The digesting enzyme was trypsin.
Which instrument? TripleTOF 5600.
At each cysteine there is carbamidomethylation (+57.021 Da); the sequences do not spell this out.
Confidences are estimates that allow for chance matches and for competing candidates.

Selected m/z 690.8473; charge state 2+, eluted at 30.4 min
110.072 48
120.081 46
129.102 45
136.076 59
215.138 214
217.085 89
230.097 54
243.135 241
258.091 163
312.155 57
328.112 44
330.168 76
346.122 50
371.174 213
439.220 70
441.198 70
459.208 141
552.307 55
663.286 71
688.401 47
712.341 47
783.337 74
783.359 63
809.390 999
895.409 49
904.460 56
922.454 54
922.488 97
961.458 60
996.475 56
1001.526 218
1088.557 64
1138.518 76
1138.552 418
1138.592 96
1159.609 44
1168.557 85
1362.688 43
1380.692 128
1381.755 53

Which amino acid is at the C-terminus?
That is lysine (K).

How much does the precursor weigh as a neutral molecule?
Applying (m/z − 1.00728) × 2 yields 1379.680 Da.

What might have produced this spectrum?
IESEIPCLYEK 99%

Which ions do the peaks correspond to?
- y1-H2O, 129.102
- imm. Y, 136.076
- a2, 215.138
- internal ES, 217.085
- internal PC-CO, 230.097
- b2, 243.135
- internal PC, 258.091
- b3-H2O, 312.155
- b3, 330.168
- internal IPC, 371.174
- y3, 439.220
- b4-H2O, 441.198
- b4, 459.208
- y4, 552.307
- internal PCLYE, 663.286
- y5, 712.341
- y6, 809.390
- y7-H2O, 904.460
- y9, 1138.552

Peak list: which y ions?
y3, y4, y5, y6 and y9.

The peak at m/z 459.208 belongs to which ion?
The ion b4 gives the peak at m/z 459.208; it corresponds to the first 4 residues (IESE), charge 1+.

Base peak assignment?
That's y6 at m/z 809.390, in other words the last 6 residues (PCLYEK), charge 1+.